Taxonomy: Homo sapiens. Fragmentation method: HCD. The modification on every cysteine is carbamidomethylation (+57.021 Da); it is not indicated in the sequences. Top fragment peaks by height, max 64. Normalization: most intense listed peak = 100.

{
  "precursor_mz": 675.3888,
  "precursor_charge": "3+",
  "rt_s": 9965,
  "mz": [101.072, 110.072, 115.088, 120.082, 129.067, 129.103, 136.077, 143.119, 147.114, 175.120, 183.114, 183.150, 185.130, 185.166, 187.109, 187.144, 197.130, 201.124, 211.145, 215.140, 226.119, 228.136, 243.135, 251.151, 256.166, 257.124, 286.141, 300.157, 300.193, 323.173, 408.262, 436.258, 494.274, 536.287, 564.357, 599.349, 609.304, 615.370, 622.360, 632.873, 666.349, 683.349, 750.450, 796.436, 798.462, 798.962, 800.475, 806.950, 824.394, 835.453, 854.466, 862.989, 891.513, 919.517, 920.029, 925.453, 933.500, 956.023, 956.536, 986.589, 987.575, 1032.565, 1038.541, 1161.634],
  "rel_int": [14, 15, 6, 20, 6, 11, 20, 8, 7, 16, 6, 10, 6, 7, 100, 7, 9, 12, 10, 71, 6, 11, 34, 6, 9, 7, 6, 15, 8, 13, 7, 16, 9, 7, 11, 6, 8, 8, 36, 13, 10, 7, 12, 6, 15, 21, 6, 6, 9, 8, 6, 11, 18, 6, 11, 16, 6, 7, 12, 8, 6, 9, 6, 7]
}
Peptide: IEGLDIHFIHVKPPQLPA [99%]
Mods: none | Chemical formula: C96H150N24O24 | Monoisotopic mass: 2023.1255 Da | Explained intensity: 58% | Backbone bonds with an ion: 9 of 17 | Protein: Epoxide hydrolase 1 (EPHX1, P07099) | Species: Homo sapiens | Order not shown by the fragments: L4-I9, H10-V11, P17-A18
Explained peaks: immonium Q 101.072, immonium H 110.072, immonium F 120.082, LP-CO internal 183.150, y2 187.109, LP internal 211.145, a2 215.140, PQ internal 226.119, b2 243.135, IH internal 251.151, GLD internal 286.141, b3 300.157, y3 300.193, PPQ internal 323.173, PPQL internal 436.258, y11-NH3++ 615.370, y6 622.360, y7 750.450, b14++ 798.962, b15-NH3++ 854.466, b15++ 862.989, y16++ 891.513, b16++ 919.517, y17++ 956.023, y9 986.589